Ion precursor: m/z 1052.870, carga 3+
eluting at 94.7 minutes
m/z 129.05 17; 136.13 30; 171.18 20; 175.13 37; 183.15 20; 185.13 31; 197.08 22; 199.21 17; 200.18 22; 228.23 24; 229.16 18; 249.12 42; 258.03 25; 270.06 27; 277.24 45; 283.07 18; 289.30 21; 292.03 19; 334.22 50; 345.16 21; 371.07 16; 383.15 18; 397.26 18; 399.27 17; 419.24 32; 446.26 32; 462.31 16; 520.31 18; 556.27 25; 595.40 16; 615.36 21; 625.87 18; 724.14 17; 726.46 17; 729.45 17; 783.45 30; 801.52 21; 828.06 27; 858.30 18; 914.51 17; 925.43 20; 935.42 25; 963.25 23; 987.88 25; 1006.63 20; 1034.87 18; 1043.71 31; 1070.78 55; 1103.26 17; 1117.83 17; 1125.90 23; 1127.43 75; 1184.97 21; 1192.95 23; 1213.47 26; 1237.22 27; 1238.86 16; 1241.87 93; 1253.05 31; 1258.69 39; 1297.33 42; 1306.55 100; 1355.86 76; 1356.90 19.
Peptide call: LYGIVEGGDLGYVEERVDADGGLVPHLSAR 0.99
Mods: none
Molecular formula: C139H218N38O46
Explained intensity: 45%
Bond coverage: 13 of 29
Residues the ladder does not order: L1-Y2, G11-V17, D18-D20, G21-H26, L27-A29
What each peak is: y1 +R 175.13, y4 +LSA 446.26, y10 1006.63, y20++ 1070.78, y21++ +L 1127.43, y22++ +D 1184.97, y23++ +G 1213.47, y24++ +G 1241.87, y25++ +E 1306.55, y26++ +V 1355.86, b2 +LY 277.24, b3 +G 334.22, b17++ 925.43, y2-H2O 228.23, y25-H2O++ 1297.33, a2 249.12, a4 419.24, Imm-Y 136.13

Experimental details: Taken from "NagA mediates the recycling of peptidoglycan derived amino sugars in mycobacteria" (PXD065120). The sample is from Mycolicibacterium smegmatis. The sample: material: whole cells; medium: Middlebrook 7H9; time: mid-exponential phase (OD600 0.8); genotype: nagA deletion mutant. The protease used was trypsin. Instrument used: Orbitrap Fusion. Fragments were measured at unit resolution, so match them within 0.5 m/z.